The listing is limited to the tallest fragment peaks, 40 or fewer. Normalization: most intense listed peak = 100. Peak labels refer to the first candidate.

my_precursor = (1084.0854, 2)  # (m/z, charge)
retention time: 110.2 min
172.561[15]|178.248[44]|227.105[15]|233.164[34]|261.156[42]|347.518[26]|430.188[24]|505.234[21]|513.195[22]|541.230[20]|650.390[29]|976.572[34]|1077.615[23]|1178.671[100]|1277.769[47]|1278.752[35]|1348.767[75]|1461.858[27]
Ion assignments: a2 = 233.164, b2 = 261.156, internal DSNL = 430.188, b4 = 505.234, y5 = 650.390, y8 = 976.572, y9 = 1077.615, y10 = 1178.671, y11 = 1277.769, y12 = 1348.767, y13 = 1461.858
Ranked matches: {"FLEDSNLAVTTNVLNYILK": "99%"}
Mods: none | Precursor mass error: -0.5 ppm | Explained intensity: 72% | Bond coverage: 9 of 18 | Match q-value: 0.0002 | Stretches of unproven order: F1-L2, E3-D4, S5-N6, N12-L14, N15-K19

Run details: Yeast (Saccharomyces cerevisiae) strains expressing HA-tagged Tom40 or a Tom40-18 variant were compared with a pdr5-deletion strain carrying the empty p426-ADH vector, four replicates each. The design likely probes proteins associated with the mitochondrial outer membrane translocase Tom40. Sample conditions: organism: Saccharomyces cerevisiae. Cleaved with trypsin. The fragments were produced by HCD.